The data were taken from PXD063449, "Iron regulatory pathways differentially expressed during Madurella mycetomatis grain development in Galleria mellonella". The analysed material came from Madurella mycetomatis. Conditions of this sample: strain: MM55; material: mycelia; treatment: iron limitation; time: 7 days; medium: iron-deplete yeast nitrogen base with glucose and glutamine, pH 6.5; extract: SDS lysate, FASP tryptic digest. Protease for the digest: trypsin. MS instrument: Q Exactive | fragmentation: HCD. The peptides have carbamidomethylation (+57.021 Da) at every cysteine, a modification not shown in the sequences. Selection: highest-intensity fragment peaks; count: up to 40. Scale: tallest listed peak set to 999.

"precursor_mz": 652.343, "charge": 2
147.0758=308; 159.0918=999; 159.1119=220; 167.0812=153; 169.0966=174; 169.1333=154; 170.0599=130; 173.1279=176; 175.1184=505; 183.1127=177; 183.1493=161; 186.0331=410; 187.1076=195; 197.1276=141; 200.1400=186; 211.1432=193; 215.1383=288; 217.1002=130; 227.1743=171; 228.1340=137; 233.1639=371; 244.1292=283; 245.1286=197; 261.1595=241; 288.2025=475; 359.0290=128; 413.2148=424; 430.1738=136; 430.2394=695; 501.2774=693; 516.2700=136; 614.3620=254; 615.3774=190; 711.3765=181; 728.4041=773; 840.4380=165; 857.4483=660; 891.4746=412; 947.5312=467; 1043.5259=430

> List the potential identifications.
LFWENLAPASR
Assignment confidence: 0.99

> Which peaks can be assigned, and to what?
175.12 y1, 430.24 y4, 501.28 y5, 614.36 y6, 728.40 y7, 857.45 y8, 1043.53 y9, 261.16 b2, 413.21 y4-NH3, 711.38 y7-NH3, 233.16 a2, 169.10 int(AP), 200.14 int(NL-CO), 228.13 int(NL), 430.17 int(WEN), 159.09 Imm-W

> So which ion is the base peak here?
The peak at m/z 159.0918 belongs to Imm-W, i.e. the immonium ion of tryptophan.